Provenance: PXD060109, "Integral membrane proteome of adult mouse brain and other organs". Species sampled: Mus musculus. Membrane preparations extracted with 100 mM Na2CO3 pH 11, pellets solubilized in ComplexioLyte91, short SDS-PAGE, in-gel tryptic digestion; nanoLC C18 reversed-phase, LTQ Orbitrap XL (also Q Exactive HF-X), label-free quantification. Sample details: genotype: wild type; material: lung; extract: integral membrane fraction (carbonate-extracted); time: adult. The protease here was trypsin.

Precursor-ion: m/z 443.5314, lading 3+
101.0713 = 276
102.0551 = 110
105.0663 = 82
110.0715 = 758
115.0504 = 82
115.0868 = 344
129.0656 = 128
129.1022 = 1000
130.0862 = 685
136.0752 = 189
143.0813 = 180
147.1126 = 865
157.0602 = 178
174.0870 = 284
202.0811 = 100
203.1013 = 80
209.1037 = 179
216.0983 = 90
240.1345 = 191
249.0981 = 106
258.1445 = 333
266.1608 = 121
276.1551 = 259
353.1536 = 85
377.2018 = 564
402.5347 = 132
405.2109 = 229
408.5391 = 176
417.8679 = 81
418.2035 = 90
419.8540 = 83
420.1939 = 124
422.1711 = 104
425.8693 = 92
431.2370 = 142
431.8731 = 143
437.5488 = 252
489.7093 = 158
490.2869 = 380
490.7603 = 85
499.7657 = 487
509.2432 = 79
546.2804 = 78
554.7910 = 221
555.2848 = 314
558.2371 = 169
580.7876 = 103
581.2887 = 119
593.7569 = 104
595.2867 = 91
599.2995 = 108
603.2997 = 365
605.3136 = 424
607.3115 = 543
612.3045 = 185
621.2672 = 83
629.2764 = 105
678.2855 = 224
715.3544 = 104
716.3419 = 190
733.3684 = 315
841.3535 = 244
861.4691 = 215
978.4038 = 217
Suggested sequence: AAAHHYGAQC[+57.0215]DK
Confidence: firm, 99%
Other candidates: none found
Mods: carbamidomethylation on C10
Formula: C55H81N19O18S
Calculated mass: 1327.5728 Da
Mass error: -0.3 ppm
Explained intensity: 40%
Cleavages seen: 9 of 11
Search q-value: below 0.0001
Precursor neutral mass: 1327.572 Da
Residues the ladder does not order: A8-Q9, C10-D11
Ions assigned:
147.1126	y(1)
422.1711	y(3)
621.2672	y(5)
678.2855	y(6)
841.3535	y(7)
978.4038	y(8)
489.7093	y(8) 2+
558.2371	y(9) 2+
593.7569	y(10) 2+
629.2764	y(11) 2+
419.8540	y(11) 3+
143.0813	b(2)
129.1022	y(1)-H2O
130.0862	y(1)-NH3
115.0868	a(2)
101.0713	immonium Q
110.0715	immonium H
136.0752	immonium Y